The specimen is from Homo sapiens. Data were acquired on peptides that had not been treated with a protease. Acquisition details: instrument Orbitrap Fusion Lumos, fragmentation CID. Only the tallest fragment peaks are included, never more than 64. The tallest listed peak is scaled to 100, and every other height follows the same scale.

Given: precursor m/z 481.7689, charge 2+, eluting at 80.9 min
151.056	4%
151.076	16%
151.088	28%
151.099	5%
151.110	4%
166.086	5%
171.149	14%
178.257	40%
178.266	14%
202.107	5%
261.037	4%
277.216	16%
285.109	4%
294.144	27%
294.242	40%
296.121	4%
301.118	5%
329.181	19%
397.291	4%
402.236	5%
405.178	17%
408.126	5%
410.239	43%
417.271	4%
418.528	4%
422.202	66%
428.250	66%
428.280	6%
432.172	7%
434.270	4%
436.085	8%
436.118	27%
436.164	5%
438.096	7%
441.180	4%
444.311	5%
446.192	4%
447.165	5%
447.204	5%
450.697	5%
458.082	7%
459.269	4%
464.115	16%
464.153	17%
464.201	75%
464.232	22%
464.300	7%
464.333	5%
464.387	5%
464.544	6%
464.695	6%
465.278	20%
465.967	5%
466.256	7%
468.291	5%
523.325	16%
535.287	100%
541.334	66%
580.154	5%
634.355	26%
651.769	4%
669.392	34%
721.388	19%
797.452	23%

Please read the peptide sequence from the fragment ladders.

Precursor at m/z 481.7689 and 2+, hence neutral mass 961.523 Da.

y ladder, starting at 19.018 for water plus a proton, read from the C-terminus:
y1 166.086: +147.068 = F
y2 294.144: +128.058 = Q
y3 422.202: +128.058 = Q
y4 535.287: +113.085 = L/I
y5 634.355: +99.068 = V
y6 721.388: +87.033 = S
Delta mass, final y ion to intact peptide (MH+): 241.14 = possibly L/I + Q (order not shown)

b ladder, read from the N-terminal end, beginning with a proton (1.007):
b? 329.181: +328.174 = a stretch that the mass alone does not identify
b? 428.250: +99.069 = V
b? 541.334: +113.084 = L/I
b? 669.392: +128.058 = Q
b? 797.452: +128.060 = Q
Delta (MH+ - H2O - last b): 147.07 = F

Putting the steps together: [241.14 Da]SVLQQF. This is not a full sequence. L = Leu or Ile.

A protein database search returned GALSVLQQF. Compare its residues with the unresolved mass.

241.14 = GAL (calculated 241.143)
Peptide mass: 961.523 Da (calculated).

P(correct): 0.99
Peak annotations: y1 166.086; y2 294.144; y3 422.202; y4 535.287; y5 634.355; y6 721.388; b4 329.181; b5 428.250; b6 541.334; b7 669.392; b8 797.452; y3-NH3 405.178; b5-H2O 410.239; b6-H2O 523.325